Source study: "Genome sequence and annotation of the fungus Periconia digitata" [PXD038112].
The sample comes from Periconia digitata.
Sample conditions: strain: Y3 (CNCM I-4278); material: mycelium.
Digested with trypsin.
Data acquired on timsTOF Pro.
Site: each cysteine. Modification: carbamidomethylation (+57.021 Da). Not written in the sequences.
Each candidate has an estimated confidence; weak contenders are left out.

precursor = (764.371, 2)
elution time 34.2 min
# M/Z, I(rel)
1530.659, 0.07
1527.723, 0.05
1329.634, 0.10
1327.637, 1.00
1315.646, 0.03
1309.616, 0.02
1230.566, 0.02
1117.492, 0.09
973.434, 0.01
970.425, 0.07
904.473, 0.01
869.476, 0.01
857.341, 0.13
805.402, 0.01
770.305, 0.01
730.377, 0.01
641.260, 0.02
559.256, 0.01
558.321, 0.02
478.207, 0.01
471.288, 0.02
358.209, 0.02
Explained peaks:
y4+ 478.21
y5+ +Y 641.26
y6+ +E 770.31
y7+ +S 857.34
y8+ +L 970.43
y9+ +F 1117.49
y9++ 559.26
y10+ +L 1230.57
y11+ +P 1327.64
b5+ 558.32
y11-H2O+ 1309.62
b8-H2O+ 869.48
int. PLF 358.21
Putative IDs:
- SIPLFLSEYGCNK - very high, 99%
PTMs: only the fixed ones
Calculated monoisotopic mass: 1526.7439 Da
Share of listed intensity explained: 82%
Bond coverage: 8 of 12
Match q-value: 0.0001
Protein match: 1,3-beta-glucanosyltransferase (PDIGIT_LOCUS5878, A0A9W4UDD3)
Organism: Periconia digitata
Order not shown by the fragments: S1-I2, G10-K13